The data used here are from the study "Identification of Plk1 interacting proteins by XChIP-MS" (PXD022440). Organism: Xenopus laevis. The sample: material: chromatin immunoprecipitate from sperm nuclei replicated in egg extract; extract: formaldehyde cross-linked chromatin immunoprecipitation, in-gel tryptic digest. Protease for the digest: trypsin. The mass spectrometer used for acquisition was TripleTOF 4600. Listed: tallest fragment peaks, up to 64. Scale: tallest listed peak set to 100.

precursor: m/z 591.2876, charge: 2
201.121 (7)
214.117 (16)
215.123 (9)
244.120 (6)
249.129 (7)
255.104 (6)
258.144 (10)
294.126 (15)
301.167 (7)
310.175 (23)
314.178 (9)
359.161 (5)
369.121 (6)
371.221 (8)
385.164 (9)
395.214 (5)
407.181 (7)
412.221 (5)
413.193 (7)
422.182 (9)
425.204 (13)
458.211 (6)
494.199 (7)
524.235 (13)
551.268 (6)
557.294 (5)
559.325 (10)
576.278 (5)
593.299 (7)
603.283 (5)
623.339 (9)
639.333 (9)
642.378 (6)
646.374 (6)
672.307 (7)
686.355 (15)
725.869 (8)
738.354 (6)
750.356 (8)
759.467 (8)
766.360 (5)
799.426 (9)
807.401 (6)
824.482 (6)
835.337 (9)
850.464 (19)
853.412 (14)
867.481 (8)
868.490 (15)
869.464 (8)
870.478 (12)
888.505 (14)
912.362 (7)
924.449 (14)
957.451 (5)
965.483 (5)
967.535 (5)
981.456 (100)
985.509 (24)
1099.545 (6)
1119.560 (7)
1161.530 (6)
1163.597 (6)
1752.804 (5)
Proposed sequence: SIGADDVVDYK
Probability correct: 99%
Modifications: none | Elemental formula: C51H80N12O20 | Monoisotopic mass: 1180.5612 Da | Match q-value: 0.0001 | Residues the ladder does not order: S1-I2, A4-D5, Y10-K11
Annotated peaks: 201.121: b2, 258.144: b3, 310.175: y2, 425.204: y3, 623.339: y5, 738.354: y6, 924.449: y8, 981.456: y9